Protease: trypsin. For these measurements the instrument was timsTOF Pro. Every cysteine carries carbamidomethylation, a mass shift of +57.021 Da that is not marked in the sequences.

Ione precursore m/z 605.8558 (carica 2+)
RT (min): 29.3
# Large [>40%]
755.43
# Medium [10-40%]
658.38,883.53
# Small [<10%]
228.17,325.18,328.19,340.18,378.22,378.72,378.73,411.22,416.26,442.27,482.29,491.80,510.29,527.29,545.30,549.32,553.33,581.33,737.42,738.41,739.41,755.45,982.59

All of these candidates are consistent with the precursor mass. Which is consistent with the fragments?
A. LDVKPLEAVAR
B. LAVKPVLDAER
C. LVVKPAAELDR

A

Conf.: very strong
Assignments:
y7	755.43
y8	883.53
y6	658.38
y5	545.30
y8++	442.27
y4	416.26
internal-PLE	340.18
y10++	549.32
internal-PLEA	411.22
y9++	491.80
y7-NH3	738.41
b10-NH3++	510.29
b5	553.33
y7-H2O	737.42
y5-H2O	527.29
y9	982.59
internal-VK	228.17
y3-NH3	328.19
y7++	378.22